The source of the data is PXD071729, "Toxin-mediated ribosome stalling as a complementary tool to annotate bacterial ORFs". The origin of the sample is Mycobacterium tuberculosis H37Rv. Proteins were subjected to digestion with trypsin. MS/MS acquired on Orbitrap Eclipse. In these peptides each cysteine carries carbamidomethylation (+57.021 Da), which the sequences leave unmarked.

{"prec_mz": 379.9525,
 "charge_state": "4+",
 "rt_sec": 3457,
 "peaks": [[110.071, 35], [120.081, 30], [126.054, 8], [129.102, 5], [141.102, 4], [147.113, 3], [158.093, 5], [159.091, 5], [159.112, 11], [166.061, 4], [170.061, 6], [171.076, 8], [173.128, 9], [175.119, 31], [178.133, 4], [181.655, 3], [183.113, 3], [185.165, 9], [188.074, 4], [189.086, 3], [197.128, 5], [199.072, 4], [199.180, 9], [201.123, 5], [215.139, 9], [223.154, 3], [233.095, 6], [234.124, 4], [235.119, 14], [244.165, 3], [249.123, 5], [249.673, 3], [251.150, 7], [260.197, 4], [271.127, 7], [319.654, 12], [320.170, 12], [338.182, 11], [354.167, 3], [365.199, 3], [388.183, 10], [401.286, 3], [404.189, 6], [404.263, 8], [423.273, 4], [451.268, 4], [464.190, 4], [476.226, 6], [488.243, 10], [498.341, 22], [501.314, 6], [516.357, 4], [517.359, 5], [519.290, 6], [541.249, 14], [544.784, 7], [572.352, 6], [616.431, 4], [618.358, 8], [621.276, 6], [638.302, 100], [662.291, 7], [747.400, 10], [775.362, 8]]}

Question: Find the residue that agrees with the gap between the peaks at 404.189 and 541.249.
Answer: Between the peaks lies a gap of 137.060, matching histidine (H), for which the residue mass is 137.059.

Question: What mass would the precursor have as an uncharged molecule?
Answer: (m/z − 1.00728) × 4 = 1515.781 Da.

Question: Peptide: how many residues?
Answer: It contains 13 residues.

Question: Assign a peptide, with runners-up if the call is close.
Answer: ESVILSLHPHNDR
Confidence: confident

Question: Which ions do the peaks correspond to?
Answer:
- 110.071: immonium H
- 158.093: y1-NH3
- 173.128: int(LS-CO)
- 175.119: y1
- 183.113: int(LS-H2O)
- 189.086: a2
- 199.072: b2-H2O
- 201.123: int(LS)
- 223.154: int(LH-CO)
- 235.119: int(HP)
- 251.150: int(LH)
- 271.127: y4^2
- 319.654: y5^2
- 320.170: int(SLH-H2O)
- 338.182: int(SLH)
- 388.183: y6^2
- 404.189: y3
- 451.268: int(LSLH)
- 464.190: int(PHND)
- 488.243: y8^2
- 541.249: y4
- 544.784: y9^2
- 621.276: y5-NH3
- 638.302: y5
- 775.362: y6
Likely also present: FEIEVDTKR (3+, m/z 379.54): y3 404.263, y4 519.290, y5 618.358, y6 747.400